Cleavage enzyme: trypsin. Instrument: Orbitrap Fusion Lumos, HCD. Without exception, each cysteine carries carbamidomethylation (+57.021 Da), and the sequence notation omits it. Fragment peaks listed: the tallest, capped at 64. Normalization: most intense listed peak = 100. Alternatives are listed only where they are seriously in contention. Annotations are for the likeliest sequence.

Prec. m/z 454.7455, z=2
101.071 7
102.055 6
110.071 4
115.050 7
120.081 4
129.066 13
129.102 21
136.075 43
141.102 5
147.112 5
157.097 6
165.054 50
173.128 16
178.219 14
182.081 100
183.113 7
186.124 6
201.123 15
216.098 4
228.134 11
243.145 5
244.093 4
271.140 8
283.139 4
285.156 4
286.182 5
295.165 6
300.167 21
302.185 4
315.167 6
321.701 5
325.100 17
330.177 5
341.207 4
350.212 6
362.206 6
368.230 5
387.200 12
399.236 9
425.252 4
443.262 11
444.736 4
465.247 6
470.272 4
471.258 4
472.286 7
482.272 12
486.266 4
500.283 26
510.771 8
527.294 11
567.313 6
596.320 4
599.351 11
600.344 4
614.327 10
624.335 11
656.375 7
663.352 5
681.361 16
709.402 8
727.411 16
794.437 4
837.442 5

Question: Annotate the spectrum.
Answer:
| m/z | ion |
|---|---|
| 101.071 | a2 |
| 129.066 | b2 |
| 136.075 | imm Y |
| 182.081 | y1 |
| 228.134 | b3 |
| 285.156 | b4 |
| 295.165 | y2 |
| 387.200 | int GK(+114.04)S |
| 399.236 | int VGK(+114.04) |
| 425.252 | int K(+114.04)SL-H2O |
| 443.262 | int K(+114.04)SL |
| 486.266 | int VGK(+114.04)S |
| 500.283 | int GK(+114.04)SL |
| 527.294 | b5 |
| 596.320 | b6-H2O |
| 614.327 | b6 |
| 624.335 | y4 |
| 663.352 | y5-H2O |
| 681.361 | y5 |
| 709.402 | b7-H2O |
| 727.411 | b7 |
| 837.442 | y7 |

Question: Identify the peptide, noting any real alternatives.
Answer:
1. AGVGK(+114.04)SLY 0.99

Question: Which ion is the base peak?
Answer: Assignment for m/z 182.081: y1, i.e. the last residue (Y), charge 1+.

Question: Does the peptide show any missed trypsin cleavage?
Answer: The peptide contains none.

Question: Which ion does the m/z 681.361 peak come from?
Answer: The peak at m/z 681.361 is assigned to y5, which represents the last 5 residues (GKSLY), charge 1+.

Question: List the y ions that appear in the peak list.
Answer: y1, y2, y4, y5 and y7.